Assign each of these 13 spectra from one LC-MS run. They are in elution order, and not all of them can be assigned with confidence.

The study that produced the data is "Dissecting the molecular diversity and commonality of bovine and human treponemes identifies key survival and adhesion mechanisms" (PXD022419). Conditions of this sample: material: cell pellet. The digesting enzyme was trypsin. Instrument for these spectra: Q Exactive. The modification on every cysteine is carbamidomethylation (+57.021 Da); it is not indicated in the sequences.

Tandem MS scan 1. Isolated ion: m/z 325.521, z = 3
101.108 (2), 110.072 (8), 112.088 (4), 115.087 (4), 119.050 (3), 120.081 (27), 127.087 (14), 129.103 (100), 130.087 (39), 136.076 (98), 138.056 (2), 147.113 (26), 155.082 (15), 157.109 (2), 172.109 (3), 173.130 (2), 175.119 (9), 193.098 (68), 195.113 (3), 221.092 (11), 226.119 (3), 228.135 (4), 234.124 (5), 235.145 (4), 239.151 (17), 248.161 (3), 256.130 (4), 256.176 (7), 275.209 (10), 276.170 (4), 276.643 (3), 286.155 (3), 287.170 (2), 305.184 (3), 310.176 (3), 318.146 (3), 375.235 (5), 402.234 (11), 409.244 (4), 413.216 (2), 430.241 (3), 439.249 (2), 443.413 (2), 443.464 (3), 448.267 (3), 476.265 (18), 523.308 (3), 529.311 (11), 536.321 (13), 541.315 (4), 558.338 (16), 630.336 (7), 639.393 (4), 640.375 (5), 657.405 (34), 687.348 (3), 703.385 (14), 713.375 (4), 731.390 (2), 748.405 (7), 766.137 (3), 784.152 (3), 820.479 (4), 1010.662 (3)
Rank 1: PGYVRPGTK
Certainty: 99%
Close rivals: nothing close
Mods: none
Chemical formula: C44H71N13O12
Matched intensity: 71%
Measured neutral mass: 973.541 Da
Annotated peaks: 147.113 is y1, 248.161 is y2, 305.184 is y3, 402.234 is y4, 558.338 is y5, 657.405 is y6, 820.479 is y7, 439.249 is y8^2+, 155.082 is b2, 318.146 is b3, 129.103 is y1-H2O, 130.087 is y1-NH3, 287.170 is y3-H2O, 541.315 is y5-NH3, 639.393 is y6-H2O, 640.375 is y6-NH3, 430.241 is y8-H2O^2+, 127.087 is a2, 193.098 is GY-CO internal, 221.092 is GY internal, 256.130 is PGT internal, 256.176 is VR internal, 476.265 is GYVR internal, 101.108 is imm(K), 112.088 is imm(R-NH3), 136.076 is imm(Y)

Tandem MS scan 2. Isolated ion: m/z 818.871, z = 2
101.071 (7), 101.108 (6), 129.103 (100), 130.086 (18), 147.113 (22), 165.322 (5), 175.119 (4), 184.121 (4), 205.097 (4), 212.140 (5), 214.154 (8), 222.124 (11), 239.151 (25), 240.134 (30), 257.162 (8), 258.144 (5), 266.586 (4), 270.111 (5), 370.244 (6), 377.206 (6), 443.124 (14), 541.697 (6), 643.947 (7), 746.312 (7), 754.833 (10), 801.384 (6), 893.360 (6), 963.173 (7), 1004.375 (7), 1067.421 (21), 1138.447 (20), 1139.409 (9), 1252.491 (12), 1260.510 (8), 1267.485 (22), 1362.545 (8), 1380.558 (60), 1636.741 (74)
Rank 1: KQIEASSSEYDTEK with a sodium ion in place of a proton (+21.982 Da); the site is not settled
Certainty: 90%
Close rivals: nothing close
Measured neutral mass: 1635.727 Da
Annotated peaks: 147.113 is y1, 377.206 is y3, 893.360 is y7, 1067.421 is y9, 1138.447 is y10, 1267.485 is y11, 1380.558 is y12, 754.833 is y13^2+, 257.162 is b2, 370.244 is b3, 1260.510 is b11, 129.103 is y1-H2O, 130.086 is y1-NH3, 258.144 is y2-H2O, 1362.545 is y12-H2O, 746.312 is y13-NH3^2+, 239.151 is b2-H2O, 240.134 is b2-NH3, 101.108 is a1, 1636.741 is p, 101.071 is imm(Q)

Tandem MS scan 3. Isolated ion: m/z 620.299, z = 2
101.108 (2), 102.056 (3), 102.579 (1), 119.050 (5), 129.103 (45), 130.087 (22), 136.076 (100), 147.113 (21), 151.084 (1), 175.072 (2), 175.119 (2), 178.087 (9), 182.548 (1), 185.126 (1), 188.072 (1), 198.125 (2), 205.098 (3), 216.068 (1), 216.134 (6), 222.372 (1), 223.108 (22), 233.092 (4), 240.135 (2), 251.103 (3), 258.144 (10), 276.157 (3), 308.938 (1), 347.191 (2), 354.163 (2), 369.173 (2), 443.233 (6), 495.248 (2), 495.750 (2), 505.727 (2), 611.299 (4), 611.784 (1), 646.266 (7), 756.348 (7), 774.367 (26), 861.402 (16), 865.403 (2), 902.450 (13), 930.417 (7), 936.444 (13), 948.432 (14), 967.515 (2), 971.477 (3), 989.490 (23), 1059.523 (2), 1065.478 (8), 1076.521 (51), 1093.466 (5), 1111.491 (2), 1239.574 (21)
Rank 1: YSSKYELAEK + a sodium ion in place of a proton (+21.982 Da) (site open)
Certainty: 90%
Close rivals: nothing close
Measured neutral mass: 1238.583 Da
Annotated peaks: 147.113 is y1, 276.157 is y2, 347.191 is y3, 611.299 is y5, 774.367 is y6, 902.450 is y7, 989.490 is y8, 495.248 is y8^2+, 1076.521 is y9, 251.103 is b2, 1093.466 is b9, 129.103 is y1-H2O, 130.087 is y1-NH3, 258.144 is y2-H2O, 756.348 is y6-H2O, 971.477 is y8-H2O, 233.092 is b2-H2O, 223.108 is a2, 1065.478 is a9, 611.784 is p-NH3^2+, 175.072 is SS internal, 185.126 is LA internal, 198.125 is SK-H2O internal, 216.134 is SK internal, 101.108 is imm(K), 102.056 is imm(E), 136.076 is imm(Y)

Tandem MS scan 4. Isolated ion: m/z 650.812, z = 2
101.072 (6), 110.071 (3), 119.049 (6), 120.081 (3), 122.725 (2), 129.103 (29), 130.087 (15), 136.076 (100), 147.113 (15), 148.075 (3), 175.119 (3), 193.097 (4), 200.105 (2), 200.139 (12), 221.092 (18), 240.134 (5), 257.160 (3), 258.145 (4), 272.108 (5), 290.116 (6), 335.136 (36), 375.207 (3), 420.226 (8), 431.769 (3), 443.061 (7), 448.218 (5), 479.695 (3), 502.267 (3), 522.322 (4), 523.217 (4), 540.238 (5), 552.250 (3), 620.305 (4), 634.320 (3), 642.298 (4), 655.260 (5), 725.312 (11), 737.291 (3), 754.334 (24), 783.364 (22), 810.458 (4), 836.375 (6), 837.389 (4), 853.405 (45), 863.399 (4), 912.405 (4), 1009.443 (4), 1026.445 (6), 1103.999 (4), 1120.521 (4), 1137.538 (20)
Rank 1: YGNIVVDENQK and a sodium ion in place of a proton (+21.982 Da), position not fixed by the fragments
Certainty: 90%
Close rivals: nothing close
Measured neutral mass: 1299.609 Da
Annotated peaks: 147.113 is y1, 655.260 is y5, 754.334 is y6, 853.405 is y7, 1137.538 is y10, 221.092 is b2, 335.136 is b3, 448.218 is b4, 783.364 is b7, 912.405 is b8, 1026.445 is b9, 129.103 is y1-H2O, 130.087 is y1-NH3, 257.160 is y2-H2O, 258.145 is y2-NH3, 836.375 is y7-NH3, 1120.521 is y10-NH3, 193.097 is a2, 420.226 is a4, 642.298 is p-NH3^2+, 101.072 is imm(Q), 136.076 is imm(Y)

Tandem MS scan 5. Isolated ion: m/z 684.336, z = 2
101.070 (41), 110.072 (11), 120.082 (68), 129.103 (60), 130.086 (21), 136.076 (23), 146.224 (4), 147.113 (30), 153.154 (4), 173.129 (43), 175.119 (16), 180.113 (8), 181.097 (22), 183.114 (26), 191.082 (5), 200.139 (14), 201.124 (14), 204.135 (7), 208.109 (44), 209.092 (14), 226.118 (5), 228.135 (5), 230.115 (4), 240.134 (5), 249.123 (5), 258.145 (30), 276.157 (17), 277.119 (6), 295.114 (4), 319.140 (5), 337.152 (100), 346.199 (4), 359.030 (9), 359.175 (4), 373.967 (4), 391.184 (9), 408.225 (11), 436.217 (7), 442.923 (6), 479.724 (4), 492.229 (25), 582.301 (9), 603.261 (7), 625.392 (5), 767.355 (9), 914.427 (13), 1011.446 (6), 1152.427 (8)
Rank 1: QPQVFFQTDEK via the M+1 peak
Certainty: 99%
Close rivals: nothing close
Mods: none
Chemical formula: C62H91N15O20
Matched intensity: 66%
Measured neutral mass: 1366.657 Da (M+1 peak)
Annotated peaks: 147.113 is y1, 276.157 is y2, 391.184 is y3, 492.229 is y4, 767.355 is y6, 914.427 is y7, 226.118 is b2, 129.103 is y1-H2O, 130.086 is y1-NH3, 258.145 is y2-H2O, 603.261 is y5-NH3, 208.109 is b2-H2O, 209.092 is b2-NH3, 337.152 is b3-NH3, 436.217 is b4-NH3, 582.301 is b5-H2O, 101.070 is a1, 200.139 is QV-CO internal, 228.135 is QV internal, 230.115 is QT internal, 120.082 is imm(F)

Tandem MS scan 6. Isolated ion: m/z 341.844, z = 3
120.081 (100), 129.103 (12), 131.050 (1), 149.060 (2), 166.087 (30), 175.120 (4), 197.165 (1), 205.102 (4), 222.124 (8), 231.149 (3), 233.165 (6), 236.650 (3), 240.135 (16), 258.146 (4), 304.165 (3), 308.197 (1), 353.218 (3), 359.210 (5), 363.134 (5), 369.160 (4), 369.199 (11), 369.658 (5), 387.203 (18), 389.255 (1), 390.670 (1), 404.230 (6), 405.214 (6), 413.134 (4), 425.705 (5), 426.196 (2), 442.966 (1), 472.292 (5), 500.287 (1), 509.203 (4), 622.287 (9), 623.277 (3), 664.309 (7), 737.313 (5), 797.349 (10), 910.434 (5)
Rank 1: IIDLENIR + a calcium ion in place of two protons (+37.947 Da) (site open)
Certainty: 20%
Close rivals: IIDIENIR, carrying a calcium ion in place of two protons (+37.947 Da) at an undetermined site 20%; none of these 60%
Mass alone cannot separate the I and L versions.
Measured neutral mass: 1022.510 Da
Annotated peaks for the first candidate: 175.120 is y1, 797.349 is y6, 910.434 is y7, 622.287 is b5, 664.309 is y5-H2O, 390.670 is y6-NH3^2+

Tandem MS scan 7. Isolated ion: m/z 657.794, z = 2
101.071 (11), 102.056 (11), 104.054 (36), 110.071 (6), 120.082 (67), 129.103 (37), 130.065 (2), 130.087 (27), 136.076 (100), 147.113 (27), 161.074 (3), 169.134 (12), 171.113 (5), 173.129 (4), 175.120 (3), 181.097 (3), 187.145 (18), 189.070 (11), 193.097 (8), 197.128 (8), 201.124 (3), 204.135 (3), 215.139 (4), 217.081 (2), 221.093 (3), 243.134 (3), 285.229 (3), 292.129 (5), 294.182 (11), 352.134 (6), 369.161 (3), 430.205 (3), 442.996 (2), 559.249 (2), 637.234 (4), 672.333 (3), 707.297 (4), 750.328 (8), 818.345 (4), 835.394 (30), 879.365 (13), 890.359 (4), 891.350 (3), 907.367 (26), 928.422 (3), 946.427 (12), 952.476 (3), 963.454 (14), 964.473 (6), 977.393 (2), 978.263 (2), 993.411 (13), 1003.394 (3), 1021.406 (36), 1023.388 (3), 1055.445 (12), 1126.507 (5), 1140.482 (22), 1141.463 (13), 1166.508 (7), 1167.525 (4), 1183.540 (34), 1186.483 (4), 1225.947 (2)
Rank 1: MGYQYIENFK + a sodium ion in place of a proton (+21.982 Da) (site open)
Certainty: 90%
Close rivals: nothing close
Measured neutral mass: 1313.573 Da
Annotated peaks: 147.113 is y1, 294.182 is y2, 559.249 is y4, 672.333 is y5, 835.394 is y6, 963.454 is y7, 1126.507 is y8, 1183.540 is y9, 189.070 is b2, 352.134 is b3, 907.367 is b7, 1021.406 is b8, 129.103 is y1-H2O, 130.087 is y1-NH3, 946.427 is y7-NH3, 1166.508 is y9-NH3, 1003.394 is b8-H2O, 161.074 is a2, 879.365 is a7, 993.411 is a8, 193.097 is GY-CO internal, 221.093 is GY internal, 292.129 is YQ internal, 101.071 is imm(Q), 104.054 is imm(M), 120.082 is imm(F), 136.076 is imm(Y)

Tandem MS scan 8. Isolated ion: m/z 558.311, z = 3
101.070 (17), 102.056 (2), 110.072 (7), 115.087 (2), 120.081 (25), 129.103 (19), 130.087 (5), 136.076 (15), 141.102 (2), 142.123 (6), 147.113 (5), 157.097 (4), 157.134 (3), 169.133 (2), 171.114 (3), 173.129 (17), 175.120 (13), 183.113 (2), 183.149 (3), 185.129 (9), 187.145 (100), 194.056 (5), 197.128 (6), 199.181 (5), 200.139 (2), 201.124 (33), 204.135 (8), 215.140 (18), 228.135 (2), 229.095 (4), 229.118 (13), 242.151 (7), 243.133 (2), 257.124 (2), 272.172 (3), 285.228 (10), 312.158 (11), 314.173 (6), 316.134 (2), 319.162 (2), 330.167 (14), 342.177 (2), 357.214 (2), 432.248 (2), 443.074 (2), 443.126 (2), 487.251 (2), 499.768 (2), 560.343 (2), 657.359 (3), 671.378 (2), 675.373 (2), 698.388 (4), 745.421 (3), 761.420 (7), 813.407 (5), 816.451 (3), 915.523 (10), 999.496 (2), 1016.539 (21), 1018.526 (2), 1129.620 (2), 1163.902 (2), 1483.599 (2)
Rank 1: TLDITIGGNLDKIN(+0.98)GK
Certainty: 99%
Close rivals: nothing close
Mods: deamidation on N14
Chemical formula: C72H125N19O26
Matched intensity: 56%
Measured neutral mass: 1671.911 Da
Annotated peaks: 147.113 is y1, 204.135 is y2, 319.162 is y3, 432.248 is y4, 560.343 is y5, 675.373 is y6, 1016.539 is y10, 1129.620 is y11, 215.140 is b2, 330.167 is b3, 129.103 is y1-H2O, 130.087 is y1-NH3, 657.359 is y6-H2O, 499.768 is y10-H2O^2+, 197.128 is b2-H2O, 312.158 is b3-H2O, 187.145 is a2, 171.114 is IG internal, 200.139 is NL-CO internal, 201.124 is LD-CO internal, 228.135 is NL internal, 229.095 is GGN internal, 229.118 is LD internal, 342.177 is IGGN internal, 357.214 is LDK internal

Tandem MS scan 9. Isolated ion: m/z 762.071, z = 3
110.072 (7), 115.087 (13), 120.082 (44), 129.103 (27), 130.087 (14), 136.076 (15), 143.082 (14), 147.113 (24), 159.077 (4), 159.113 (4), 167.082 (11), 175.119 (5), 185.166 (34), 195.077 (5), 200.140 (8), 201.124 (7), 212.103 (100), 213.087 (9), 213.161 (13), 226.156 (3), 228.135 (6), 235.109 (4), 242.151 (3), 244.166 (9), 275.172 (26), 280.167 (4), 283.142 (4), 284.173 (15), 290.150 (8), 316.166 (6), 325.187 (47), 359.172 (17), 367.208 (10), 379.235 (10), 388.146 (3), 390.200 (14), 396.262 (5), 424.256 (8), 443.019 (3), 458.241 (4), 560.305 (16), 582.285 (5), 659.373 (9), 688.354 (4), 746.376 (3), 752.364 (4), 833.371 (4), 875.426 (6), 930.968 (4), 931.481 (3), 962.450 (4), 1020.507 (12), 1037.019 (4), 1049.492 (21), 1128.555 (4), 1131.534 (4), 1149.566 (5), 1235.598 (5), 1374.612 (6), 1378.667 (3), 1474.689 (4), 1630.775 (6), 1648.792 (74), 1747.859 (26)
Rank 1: no confident match
Measured neutral mass: 2283.191 Da

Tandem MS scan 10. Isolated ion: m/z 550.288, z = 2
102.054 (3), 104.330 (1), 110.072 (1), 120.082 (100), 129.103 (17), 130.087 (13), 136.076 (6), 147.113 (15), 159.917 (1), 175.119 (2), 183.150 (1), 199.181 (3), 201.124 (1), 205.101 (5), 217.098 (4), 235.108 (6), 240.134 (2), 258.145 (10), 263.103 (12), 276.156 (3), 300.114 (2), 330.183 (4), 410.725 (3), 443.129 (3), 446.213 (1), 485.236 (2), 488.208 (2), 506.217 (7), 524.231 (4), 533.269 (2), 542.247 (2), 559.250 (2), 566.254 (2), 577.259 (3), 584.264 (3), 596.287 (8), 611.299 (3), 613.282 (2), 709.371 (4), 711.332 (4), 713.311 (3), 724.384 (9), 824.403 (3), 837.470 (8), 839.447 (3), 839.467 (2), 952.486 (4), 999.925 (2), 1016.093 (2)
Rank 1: FDILAEIEK plus a sodium ion in place of a proton (+21.982 Da), site not determined
Certainty: 90%
Close rivals: nothing close
Measured neutral mass: 1098.561 Da
Annotated peaks: 147.113 is y1, 276.156 is y2, 611.299 is y5, 724.384 is y6, 837.470 is y7, 952.486 is y8, 263.103 is b2, 711.332 is b6, 824.403 is b7, 129.103 is y1-H2O, 130.087 is y1-NH3, 258.145 is y2-H2O, 410.725 is y7-NH3^2+, 235.108 is a2, 102.054 is imm(E), 120.082 is imm(F)

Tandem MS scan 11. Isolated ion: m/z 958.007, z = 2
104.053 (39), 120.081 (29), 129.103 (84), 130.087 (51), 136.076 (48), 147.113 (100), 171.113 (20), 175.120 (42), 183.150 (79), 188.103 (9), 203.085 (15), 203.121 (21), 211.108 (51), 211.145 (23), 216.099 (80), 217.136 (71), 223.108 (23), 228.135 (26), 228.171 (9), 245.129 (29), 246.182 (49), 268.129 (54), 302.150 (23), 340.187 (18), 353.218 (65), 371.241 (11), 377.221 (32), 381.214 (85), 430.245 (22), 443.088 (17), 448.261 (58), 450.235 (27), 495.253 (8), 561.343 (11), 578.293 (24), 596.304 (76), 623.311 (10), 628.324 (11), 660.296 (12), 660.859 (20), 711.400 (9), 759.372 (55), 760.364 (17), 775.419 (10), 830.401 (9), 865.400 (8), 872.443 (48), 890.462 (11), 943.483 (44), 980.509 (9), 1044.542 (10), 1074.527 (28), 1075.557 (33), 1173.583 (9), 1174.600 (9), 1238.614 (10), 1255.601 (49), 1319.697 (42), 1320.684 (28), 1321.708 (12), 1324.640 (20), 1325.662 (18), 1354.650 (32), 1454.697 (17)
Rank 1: IN(-17.03)GLNTPFGKDDVIAMVK
Certainty: 70%
Close rivals: none of these 30%
Measured neutral mass: 1913.999 Da
Annotated peaks: 147.113 is y1, 246.182 is y2, 377.221 is y3, 448.261 is y4, 561.343 is y5, 890.462 is y8, 1319.697 is y12, 211.108 is b2, 268.129 is b3, 381.214 is b4, 495.253 is b5, 596.304 is b6, 1255.601 is b12, 1354.650 is b13, 129.103 is y1-H2O, 130.087 is y1-NH3, 228.171 is y2-H2O, 430.245 is y4-H2O, 872.443 is y8-H2O, 578.293 is b6-H2O, 353.218 is a4, 171.113 is GL internal, 188.103 is NT-CO internal, 203.085 is AM internal, 216.099 is NT internal, 217.136 is PF-CO internal, 228.135 is LN internal, 245.129 is PF internal, 302.150 is PFG internal, 660.296 is PFGKDD internal, 104.053 is imm(M), 120.081 is imm(F)

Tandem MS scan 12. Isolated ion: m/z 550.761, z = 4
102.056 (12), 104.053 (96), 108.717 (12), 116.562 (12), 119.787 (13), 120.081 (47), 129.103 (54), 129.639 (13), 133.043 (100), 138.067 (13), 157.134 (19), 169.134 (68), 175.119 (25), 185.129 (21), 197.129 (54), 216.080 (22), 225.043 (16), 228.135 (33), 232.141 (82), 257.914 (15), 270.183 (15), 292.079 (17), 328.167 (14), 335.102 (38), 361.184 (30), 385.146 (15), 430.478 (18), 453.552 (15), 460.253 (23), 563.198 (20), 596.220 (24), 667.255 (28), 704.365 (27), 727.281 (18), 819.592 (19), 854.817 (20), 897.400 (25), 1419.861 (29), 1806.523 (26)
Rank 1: SSCMPVMGVAAIVGLAGDVEGR with an aluminium ion in place of three protons (+23.958 Da) (unlocalised)
Certainty: 40%
Close rivals: none of these 60%
Measured neutral mass: 2199.015 Da
Annotated peaks: 175.119 is y1, 232.141 is y2, 361.184 is y3, 460.253 is y4, 897.400 is y9, 704.365 is y15^2+, 335.102 is b3, 563.198 is b5, 228.135 is GVA internal, 270.183 is IVG internal, 328.167 is MPV internal, 102.056 is imm(E), 104.053 is imm(M), 133.043 is imm(C(cam))

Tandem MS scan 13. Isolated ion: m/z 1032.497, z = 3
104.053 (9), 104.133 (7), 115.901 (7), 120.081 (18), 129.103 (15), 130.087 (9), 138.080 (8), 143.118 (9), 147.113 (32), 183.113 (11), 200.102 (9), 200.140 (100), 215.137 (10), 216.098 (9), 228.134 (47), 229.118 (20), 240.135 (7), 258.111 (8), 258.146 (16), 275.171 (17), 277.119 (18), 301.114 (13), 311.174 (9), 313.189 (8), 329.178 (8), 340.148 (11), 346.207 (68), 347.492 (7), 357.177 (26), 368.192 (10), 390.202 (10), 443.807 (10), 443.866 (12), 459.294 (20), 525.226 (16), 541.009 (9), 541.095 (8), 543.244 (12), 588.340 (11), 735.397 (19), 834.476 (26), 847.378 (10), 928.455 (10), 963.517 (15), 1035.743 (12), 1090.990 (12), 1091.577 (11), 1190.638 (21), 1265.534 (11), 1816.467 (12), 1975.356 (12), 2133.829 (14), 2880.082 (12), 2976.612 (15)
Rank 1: NITGSMNEMASGAVQIDN(+0.98)AVQEVFEIAQK
Certainty: 50%
Close rivals: NITGSMNEMASGAVQ(+0.98)IDNAVQEVFEIAQK 20%; NITGSMN(+0.98)EMASGAVQIDNAVQEVFEIAQK 15%; none of these 15%
Measured neutral mass: 3094.469 Da
Annotated peaks for the first candidate: 147.113 is y1, 275.171 is y2, 346.207 is y3, 459.294 is y4, 588.340 is y5, 735.397 is y6, 834.476 is y7, 963.517 is y8, 1091.577 is y9, 1190.638 is y10, 228.134 is b2, 329.178 is b3, 847.378 is b8, 129.103 is y1-H2O, 130.087 is y1-NH3, 258.146 is y2-NH3, 311.174 is b3-H2O, 368.192 is b4-H2O, 200.140 is a2, 200.102 is AQ internal, 215.137 is IT internal, 216.098 is ASG internal, 229.118 is ID internal, 258.111 is QE internal, 277.119 is FE internal, 313.189 is IAQ internal, 357.177 is QID internal, 390.202 is FEI internal, 104.053 is imm(M), 120.081 is imm(F)